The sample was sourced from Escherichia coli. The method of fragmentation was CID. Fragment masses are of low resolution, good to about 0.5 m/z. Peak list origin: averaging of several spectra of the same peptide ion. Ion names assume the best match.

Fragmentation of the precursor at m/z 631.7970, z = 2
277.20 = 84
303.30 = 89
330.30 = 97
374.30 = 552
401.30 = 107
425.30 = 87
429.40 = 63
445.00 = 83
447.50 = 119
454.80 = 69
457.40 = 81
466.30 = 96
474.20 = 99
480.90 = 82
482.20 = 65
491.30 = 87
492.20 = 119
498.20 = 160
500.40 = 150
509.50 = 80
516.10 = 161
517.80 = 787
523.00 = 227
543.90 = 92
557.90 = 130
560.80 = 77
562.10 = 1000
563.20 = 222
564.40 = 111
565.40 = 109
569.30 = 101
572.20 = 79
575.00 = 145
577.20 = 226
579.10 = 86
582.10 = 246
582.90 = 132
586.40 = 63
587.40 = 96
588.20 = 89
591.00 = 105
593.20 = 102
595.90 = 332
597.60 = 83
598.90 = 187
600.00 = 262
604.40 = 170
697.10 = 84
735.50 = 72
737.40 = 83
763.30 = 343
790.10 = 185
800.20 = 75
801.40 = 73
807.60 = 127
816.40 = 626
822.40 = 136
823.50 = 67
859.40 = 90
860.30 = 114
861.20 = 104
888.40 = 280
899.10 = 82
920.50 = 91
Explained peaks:
303.30: y2
374.30: y3
429.40: b4-H2O
517.80: y9^2
562.10: b5
563.20: b5 isotope
586.40: y5-H2O
604.40: y5
816.40: y7
Proposed peptide: VEM[Oxidation]ADPMVAQR
ID confidence: very strong, 99%
Modified residues: oxidation on M3 | Elemental formula: C51H87N15O18S2 | Monoisotopic mass: 1261.5795 Da | Explained intensity: 34% | Protein: Cys-tRNA(Pro)/Cys-tRNA(Cys) deacylase YbaK (ybaK, P0AAR3) | Order not shown by the fragments: V1-E2, M3-A4, M7-V8, Q10-R11